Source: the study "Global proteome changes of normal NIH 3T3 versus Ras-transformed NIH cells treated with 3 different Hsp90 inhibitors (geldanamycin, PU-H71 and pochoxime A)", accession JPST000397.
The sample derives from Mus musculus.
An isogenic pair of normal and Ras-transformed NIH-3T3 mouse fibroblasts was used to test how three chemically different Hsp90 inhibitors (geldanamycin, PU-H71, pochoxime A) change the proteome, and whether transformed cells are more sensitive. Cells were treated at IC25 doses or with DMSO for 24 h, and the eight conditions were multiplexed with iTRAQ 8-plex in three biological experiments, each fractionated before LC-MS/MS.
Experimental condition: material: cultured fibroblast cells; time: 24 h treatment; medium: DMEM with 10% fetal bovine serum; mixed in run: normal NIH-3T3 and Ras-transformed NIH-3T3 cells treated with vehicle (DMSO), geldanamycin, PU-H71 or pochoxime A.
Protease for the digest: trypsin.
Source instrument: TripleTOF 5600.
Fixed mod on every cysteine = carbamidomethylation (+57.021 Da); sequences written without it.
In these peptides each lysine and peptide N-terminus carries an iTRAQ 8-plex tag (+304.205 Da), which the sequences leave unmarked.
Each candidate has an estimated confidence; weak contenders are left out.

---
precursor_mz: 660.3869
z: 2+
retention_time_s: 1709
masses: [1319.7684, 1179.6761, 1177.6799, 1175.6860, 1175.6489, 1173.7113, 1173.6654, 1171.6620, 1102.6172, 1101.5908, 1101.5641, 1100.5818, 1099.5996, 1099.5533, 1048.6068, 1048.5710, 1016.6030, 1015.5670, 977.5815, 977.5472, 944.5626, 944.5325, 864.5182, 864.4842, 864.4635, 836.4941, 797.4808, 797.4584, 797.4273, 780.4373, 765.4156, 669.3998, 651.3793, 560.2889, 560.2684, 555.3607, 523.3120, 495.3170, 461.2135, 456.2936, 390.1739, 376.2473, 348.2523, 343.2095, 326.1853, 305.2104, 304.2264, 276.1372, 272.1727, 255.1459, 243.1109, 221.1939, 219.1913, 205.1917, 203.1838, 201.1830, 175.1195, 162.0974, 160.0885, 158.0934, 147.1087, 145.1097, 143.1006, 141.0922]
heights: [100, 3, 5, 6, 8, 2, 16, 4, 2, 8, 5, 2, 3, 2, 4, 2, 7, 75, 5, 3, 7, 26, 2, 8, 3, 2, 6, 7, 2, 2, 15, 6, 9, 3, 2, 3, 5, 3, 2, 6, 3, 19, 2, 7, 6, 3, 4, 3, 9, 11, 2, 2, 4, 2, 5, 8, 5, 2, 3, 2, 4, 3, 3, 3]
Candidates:
1) AFQNVIAPR (0.99)
PTMs: only the fixed ones
Calculated monoisotopic mass: 1318.7664 Da
Share of listed intensity explained: 54%
Bonds covered: 8 of 8
Measured neutral mass: 1318.759 Da
Residues the ladder does not order: none
Fragment assignments:
m/z 175.1195: y1
m/z 272.1727: y2
m/z 343.2095: y3
m/z 456.2936: y4
m/z 555.3607: y5
m/z 669.3998: y6
m/z 797.4584: y7
m/z 944.5325: y8
m/z 376.2473: b1
m/z 523.3120: b2
m/z 651.3793: b3
m/z 765.4156: b4
m/z 864.4842: b5
m/z 977.5815: b6
m/z 1048.6068: b7
m/z 158.0934: y1-NH3
m/z 255.1459: y2-NH3
m/z 326.1853: y3-NH3
m/z 780.4373: y7-NH3
m/z 348.2523: a1
m/z 495.3170: a2
m/z 836.4941: a5
m/z 1319.7684: precursor
m/z 390.1739: internal-FQN
m/z 305.2104: tag ion